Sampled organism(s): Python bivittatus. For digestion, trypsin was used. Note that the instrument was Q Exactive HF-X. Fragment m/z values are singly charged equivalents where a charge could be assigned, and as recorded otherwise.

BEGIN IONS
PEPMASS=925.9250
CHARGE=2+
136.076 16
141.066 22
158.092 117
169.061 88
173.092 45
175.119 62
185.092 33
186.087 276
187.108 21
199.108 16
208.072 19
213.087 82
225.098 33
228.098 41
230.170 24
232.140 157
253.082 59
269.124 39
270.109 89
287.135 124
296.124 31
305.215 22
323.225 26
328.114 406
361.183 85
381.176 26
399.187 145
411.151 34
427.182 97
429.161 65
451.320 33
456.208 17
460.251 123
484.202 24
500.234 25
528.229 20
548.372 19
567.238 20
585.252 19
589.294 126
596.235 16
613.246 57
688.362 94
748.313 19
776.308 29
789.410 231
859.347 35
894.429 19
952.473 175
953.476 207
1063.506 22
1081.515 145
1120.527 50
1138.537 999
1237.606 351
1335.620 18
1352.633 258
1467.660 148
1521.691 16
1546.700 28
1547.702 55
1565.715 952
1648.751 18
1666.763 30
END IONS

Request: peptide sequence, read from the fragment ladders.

Precursor m/z 925.9250 at 2+ works out to 1849.835 Da neutral mass.

y series, read from the C-terminus, beginning at water plus a proton (19.018):
y1 175.119: +156.101 = R
y2 232.140: +57.021 = G
y3 361.183: +129.043 = E
y4 460.251: +99.068 = V
y5 589.294: +129.043 = E
y6 688.362: +99.068 = V
y7 789.410: +101.048 = T
y8 952.473: +163.063 = Y
y9 1081.515: +129.042 = E
y10 1138.537: +57.022 = G
y11 1237.606: +99.069 = V
y12 1352.633: +115.027 = D
y13 1467.660: +115.027 = D
Difference between MH+ and the last y ion: 383.18 = a gap, not read here

b series, read from the N-terminus, starting from a proton (1.007):
b2 186.087: +185.080 = a gap that may be A + N, or G + Q (this step gives no order)
b3 287.135: +101.048 = T

Between the cleavages of b 287.135 and y 1467.660, by the precursor mass: 97.05 = P

So far the sequence reads {185.080}TPDDVGEYTVEVEGR, with masses in place of the unread parts.

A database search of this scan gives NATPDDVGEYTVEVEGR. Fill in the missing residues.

185.080 Da is NA, whose residues add up to 185.080.
Its calculated mass is 1849.833 Da, and the precursor gives 1849.835.

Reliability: very high
Assigned peaks:
  136.08 imm Y
  158.09 a2
  169.06 b2-NH3
  173.09 internal AT
  175.12 y1
  185.09 internal PD-CO
  186.09 b2
  199.11 internal TP
  213.09 internal PD
  232.14 y2
  269.12 b3-H2O
  270.11 b3-NH3
  287.14 b3
  328.11 internal PDD
  361.18 y3
  427.18 internal PDDV
  429.16 internal TPDD
  460.25 y4
  484.20 internal PDDVG
  589.29 y5
  596.24 b6-H2O
  613.25 internal PDDVGE
  688.36 y6
  789.41 y7
  952.47 y8
  953.48 y8+i
  1063.51 y9-H2O
  1081.52 y9
  1120.53 y10-H2O
  1138.54 y10
  1237.61 y11
  1352.63 y12
  1467.66 y13
  1546.70 y14-H2O